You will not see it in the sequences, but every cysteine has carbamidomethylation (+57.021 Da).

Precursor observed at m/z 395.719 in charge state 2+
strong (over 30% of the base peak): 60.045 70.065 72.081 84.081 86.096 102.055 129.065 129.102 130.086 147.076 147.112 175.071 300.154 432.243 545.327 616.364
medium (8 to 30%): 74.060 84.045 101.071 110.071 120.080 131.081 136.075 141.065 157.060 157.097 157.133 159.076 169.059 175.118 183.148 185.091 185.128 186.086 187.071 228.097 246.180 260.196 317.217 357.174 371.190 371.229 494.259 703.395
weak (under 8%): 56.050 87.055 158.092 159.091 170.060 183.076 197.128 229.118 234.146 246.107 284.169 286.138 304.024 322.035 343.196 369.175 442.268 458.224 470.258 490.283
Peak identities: {"147.112": "y1 +K", "246.180": "y2 +V", "317.217": "y3 +A", "432.243": "y4 +D", "545.327": "y5 +L", "616.364": "y6 +A", "703.395": "y7 +S", "175.071": "b2 +SS", "246.107": "b3 +A", "129.102": "y1-H2O", "130.086": "y1-NH3", "343.196": "y7-H2O(2+)", "157.060": "b2-H2O", "228.097": "b3-H2O", "60.045": "a1", "147.076": "a2", "131.081": "int SA-CO", "141.065": "int SA-H2O", "157.133": "int AL-CO", "159.076": "int SA", "185.128": "int AL", "187.071": "int DA", "229.118": "int LD", "286.138": "int DAV", "300.154": "int ALD", "371.190": "int ALDA", "72.081": "imm V", "84.081": "imm K-NH3", "86.096": "imm L/I"}
Peptide call: SSALDAVK (firm, 99%)
Modified residues: none | Chemical formula: C33H59N9O13 | Intensity explained: 69% | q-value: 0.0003 | Neutral mass: 789.423 Da | Order not shown by the fragments: none

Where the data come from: Organism of origin: Mytilus edulis. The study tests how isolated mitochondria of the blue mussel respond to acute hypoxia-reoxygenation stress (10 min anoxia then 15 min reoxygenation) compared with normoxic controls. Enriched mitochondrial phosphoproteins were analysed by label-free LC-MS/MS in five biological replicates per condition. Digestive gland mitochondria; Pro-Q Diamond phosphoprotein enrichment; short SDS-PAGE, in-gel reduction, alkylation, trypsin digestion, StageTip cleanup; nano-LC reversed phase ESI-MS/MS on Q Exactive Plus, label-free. Recorded for this sample: material: digestive gland mitochondria; extract: phosphoprotein enrichment; treatment: hypoxia-reoxygenation (10 min anoxia, 15 min reoxygenation). Digestion protease: trypsin.